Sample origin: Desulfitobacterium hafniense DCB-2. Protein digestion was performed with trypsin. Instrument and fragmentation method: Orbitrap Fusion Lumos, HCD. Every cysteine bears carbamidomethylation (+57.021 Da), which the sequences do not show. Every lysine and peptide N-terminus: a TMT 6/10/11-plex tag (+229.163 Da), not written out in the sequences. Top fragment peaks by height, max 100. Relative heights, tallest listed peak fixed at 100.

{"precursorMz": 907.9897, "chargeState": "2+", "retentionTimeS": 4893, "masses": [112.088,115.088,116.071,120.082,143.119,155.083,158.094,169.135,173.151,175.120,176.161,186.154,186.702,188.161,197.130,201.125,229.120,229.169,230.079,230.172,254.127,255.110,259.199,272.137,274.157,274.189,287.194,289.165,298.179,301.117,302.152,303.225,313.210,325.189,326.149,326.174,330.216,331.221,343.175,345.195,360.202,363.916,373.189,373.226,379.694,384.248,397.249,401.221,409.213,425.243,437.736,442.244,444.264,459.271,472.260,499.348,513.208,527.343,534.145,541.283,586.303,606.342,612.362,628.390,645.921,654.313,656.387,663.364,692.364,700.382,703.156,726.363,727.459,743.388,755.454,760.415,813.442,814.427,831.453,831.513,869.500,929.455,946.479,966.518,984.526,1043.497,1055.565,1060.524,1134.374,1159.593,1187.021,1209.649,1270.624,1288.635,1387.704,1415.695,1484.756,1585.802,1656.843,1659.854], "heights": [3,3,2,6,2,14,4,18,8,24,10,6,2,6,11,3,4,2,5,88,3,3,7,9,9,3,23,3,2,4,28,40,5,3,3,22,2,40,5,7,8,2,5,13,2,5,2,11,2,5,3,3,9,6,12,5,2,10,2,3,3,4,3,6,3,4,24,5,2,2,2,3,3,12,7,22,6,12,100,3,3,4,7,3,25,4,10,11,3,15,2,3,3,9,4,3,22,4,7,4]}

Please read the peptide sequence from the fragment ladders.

The precursor, m/z 907.9897 with charge state 2+, has neutral mass 1813.965 Da.

The y ions, taken from the C-terminus, build up from water plus a proton (19.018):
y1 175.120: +156.102 = R
y2 289.165: +114.045 = N
y3 360.202: +71.037 = A
y4 459.271: +99.069 = V
y5 606.342: +147.071 = F
y6 663.364: +57.022 = G
y7 760.415: +97.051 = P
y8 831.453: +71.038 = A
y9 946.479: +115.026 = D
y10 1060.524: +114.045 = N
y11 1159.593: +99.069 = V
y12 1288.635: +129.042 = E
y13 1387.704: +99.069 = V
y14 1484.756: +97.052 = P
Last y ion to whole peptide (MH+): 330.22 = T with the terminal +229.16

b ions in order from the N-terminus, measured from a proton (1.007):
b1 331.221: +330.214 = T with the terminal +229.16
b3 527.343: +196.122 = possibly P + V
b4 656.387: +129.044 = E
b5 755.454: +99.067 = V
b6 869.500: +114.046 = N
b7 984.526: +115.026 = D
b8 1055.565: +71.039 = A
b10 1209.649: +154.084 = possibly G + P

This spectrum was matched to TPVEVNDAPGFVANR, which has a computed mass of 1813.953 Da.

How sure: secure
Annotation: 112.088 immonium R-NH3, 120.082 immonium F, 155.083 internal PG, 158.094 y1-NH3, 169.135 internal PV-CO, 175.120 y1, 197.130 internal PV, 201.125 internal VE-CO, 229.120 internal VE, 230.079 internal ND, 230.172 intact tag, 272.137 y2-NH3, 289.165 y2, 301.117 internal NDA, 302.152 internal PGF, 303.225 a1, 326.174 internal PVE, 331.221 b1, 343.175 y3-NH3, 360.202 y3, 373.189 internal APGF, 401.221 internal PGFV, 425.243 internal PVEV, 442.244 y4-NH3, 459.271 y4, 472.260 internal PGFVA, 499.348 a3, 527.343 b3, 586.303 internal PGFVAN, 606.342 y5, 628.390 a4, 654.313 internal PVEVND, 656.387 b4, 663.364 y6, 727.459 a5, 743.388 y7-NH3, 755.454 b5, 760.415 y7, 814.427 y8-NH3, 831.453 y8, 869.500 b6, 929.455 y9-NH3, 946.479 y9, 966.518 b7-H2O, 984.526 b7, 1043.497 y10-NH3, 1055.565 b8, 1060.524 y10, 1159.593 y11, 1209.649 b10, 1270.624 y12-H2O, 1288.635 y12, 1387.704 y13, 1484.756 y14